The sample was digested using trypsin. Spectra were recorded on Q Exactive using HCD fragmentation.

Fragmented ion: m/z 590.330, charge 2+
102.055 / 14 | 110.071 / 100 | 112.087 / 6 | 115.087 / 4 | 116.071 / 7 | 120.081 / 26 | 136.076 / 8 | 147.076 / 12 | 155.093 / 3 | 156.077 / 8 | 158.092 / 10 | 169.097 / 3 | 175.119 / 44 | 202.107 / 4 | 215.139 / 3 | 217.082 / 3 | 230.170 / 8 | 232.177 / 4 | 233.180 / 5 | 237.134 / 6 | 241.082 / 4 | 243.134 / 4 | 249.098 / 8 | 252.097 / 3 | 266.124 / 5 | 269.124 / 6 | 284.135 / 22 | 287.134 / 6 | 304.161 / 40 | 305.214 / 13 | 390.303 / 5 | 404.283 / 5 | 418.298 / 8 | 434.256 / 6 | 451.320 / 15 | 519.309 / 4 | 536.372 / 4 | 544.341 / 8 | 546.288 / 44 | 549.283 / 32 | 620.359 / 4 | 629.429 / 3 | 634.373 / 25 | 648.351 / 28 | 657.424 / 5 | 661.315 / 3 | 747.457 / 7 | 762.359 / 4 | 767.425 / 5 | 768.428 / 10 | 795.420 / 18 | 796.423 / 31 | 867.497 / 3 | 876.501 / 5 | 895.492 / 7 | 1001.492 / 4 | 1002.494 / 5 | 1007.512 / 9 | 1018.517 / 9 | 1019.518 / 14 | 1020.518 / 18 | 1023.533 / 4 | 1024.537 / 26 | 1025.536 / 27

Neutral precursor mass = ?
A neutral mass of 1178.645 Da follows from (m/z − 1.00728) × 2.

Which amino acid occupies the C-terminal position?
Arginine, written R.

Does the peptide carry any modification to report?
Yes. Present: a TMTpro tag on the N-terminus and deamidation on Q6.

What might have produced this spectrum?
(tmtpro)-LTDLEQ(deam)R
ID confidence: 99%
Other contenders: none

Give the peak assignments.
102.055 → immonium E
112.087 → immonium R-NH3
158.092 → y1-NH3
175.119 → y1
287.134 → y2-NH3
304.161 → y2
305.214 → whole tag
390.303 → a1
418.298 → b1
546.288 → y4
634.373 → b3
661.315 → y5
747.457 → b4
762.359 → y6
876.501 → b5

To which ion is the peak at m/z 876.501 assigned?
The peak at m/z 876.501 belongs to b5, i.e. the first 5 residues (LTDLE), charge 1+.

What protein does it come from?
1-phosphatidylinositol 4,5-bisphosphate phosphodiesterase gamma-1 (PLCG1, P19174), residues 198 to 204.

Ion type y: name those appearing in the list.
y1, y2, y4, y5 and y6.